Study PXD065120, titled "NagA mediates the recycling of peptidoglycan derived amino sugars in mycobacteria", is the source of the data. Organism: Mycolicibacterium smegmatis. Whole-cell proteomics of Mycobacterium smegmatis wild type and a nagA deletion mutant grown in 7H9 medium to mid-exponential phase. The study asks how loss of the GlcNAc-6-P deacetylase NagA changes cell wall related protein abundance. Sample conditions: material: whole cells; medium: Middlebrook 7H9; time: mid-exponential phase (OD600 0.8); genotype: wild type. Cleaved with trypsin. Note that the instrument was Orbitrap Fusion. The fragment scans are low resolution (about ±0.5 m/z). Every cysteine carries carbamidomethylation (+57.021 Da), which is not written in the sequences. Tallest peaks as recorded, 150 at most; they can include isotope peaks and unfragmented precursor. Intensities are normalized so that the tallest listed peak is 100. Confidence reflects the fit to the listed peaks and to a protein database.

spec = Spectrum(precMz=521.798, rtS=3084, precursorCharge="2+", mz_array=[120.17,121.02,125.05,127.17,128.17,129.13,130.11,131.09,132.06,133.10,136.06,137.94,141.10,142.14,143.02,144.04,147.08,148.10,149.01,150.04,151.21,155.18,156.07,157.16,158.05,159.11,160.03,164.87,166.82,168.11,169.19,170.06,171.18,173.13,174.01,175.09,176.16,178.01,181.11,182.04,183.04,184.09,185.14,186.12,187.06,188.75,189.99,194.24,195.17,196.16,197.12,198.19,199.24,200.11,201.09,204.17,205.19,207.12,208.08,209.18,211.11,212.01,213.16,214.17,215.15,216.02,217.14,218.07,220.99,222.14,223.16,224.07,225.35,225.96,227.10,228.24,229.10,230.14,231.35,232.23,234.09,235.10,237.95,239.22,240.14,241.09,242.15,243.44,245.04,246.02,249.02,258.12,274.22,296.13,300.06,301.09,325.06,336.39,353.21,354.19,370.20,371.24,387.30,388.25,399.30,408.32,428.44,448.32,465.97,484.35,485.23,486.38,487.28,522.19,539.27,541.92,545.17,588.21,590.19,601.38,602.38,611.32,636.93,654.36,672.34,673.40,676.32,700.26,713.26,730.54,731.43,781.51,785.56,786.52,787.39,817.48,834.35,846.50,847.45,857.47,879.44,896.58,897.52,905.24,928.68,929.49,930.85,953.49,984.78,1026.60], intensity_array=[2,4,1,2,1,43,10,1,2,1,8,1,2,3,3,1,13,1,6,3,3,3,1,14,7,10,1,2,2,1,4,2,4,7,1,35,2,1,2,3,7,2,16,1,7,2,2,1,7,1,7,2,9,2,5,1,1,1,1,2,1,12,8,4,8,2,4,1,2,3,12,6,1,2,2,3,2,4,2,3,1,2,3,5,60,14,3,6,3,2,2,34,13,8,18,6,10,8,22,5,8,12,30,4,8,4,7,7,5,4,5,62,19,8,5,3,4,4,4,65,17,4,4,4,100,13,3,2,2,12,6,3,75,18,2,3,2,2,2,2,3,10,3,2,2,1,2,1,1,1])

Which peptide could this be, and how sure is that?
EQLADVIVR (0.99)

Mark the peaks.
- 157.16: y1-H2O
- 175.09: y1
- 230.14: a2
- 240.14: b2-H2O
- 258.12: b2
- 274.22: y2
- 353.21: b3-H2O
- 371.24: b3
- 387.30: y3
- 388.25: y3 iso1
- 486.38: y4
- 487.28: y4 iso1
- 539.27: b5-H2O
- 601.38: y5
- 602.38: y5 iso1
- 672.34: y6
- 673.40: y6 iso1
- 785.56: y7
- 786.52: y7 iso1
- 896.58: y8-NH3
- 897.52: y8-NH3 iso1

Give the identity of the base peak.
m/z 672.34 is labelled y6, which refers to the last 6 residues (ADVIVR), charge 1+.

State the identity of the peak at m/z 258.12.
Assignment for m/z 258.12: b2, i.e. the first 2 residues (EQ), charge 1+.

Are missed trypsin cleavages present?
None.

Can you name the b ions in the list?
b2 and b3.